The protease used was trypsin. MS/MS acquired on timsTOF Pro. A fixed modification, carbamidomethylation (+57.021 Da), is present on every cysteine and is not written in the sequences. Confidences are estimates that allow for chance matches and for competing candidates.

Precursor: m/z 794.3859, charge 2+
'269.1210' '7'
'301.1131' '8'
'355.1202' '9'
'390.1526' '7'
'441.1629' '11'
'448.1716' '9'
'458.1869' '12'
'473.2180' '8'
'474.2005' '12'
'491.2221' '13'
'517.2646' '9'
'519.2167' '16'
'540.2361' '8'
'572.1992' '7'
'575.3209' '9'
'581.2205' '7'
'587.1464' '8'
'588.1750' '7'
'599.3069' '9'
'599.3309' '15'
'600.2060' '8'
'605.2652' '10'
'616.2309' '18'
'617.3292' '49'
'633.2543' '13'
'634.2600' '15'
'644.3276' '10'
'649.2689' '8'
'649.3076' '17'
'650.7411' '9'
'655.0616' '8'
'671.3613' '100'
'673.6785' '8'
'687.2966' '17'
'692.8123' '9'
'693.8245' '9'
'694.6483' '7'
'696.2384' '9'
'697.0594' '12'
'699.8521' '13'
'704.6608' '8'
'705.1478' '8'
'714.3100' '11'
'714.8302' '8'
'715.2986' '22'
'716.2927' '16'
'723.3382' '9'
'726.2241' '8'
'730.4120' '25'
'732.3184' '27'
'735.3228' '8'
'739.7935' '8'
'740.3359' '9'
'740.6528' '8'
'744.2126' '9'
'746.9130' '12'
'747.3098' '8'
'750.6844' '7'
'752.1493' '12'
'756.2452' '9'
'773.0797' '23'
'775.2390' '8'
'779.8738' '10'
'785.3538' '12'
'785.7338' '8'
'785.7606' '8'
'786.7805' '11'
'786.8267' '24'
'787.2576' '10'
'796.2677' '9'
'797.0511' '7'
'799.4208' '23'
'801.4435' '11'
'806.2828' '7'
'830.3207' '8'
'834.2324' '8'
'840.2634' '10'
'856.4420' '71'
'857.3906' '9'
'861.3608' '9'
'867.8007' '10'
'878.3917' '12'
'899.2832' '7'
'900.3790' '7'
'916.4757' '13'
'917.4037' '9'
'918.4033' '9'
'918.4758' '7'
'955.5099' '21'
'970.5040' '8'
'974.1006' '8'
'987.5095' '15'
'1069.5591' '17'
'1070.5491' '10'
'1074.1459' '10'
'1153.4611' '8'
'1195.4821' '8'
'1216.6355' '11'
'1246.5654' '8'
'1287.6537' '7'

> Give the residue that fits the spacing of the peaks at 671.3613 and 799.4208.
A residue mass of 128.0586, that of glutamine (Q), matches the observed gap of 128.0595.

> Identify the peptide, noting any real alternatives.
GDQAFNVGQPQEGLK
Certainty: confident

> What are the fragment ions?
  301.1131 b3
  355.1202 b4-NH3
  491.2221 a5
  519.2167 b5
  616.2309 b6-NH3
  633.2543 b6
  644.3276 y12^2+
  671.3613 y6
  699.8521 y13-NH3^2+
  714.3100 b7-H2O
  715.2986 b7-NH3
  732.3184 b7
  799.4208 y7
  856.4420 y8
  900.3790 b9-NH3
  917.4037 b9
  918.4033 b9 M+1
  955.5099 y9
  1069.5591 y10
  1216.6355 y11
  1287.6537 y12

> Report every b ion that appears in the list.
b3, b5, b6, b7 and b9.

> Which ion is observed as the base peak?
m/z 671.3613 is identified as y6, representing the last 6 residues (PQEGLK), charge 1+.

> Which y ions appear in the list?
y6, y7, y8, y9, y10, y11 and y12.

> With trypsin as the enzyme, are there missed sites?
Zero missed sites.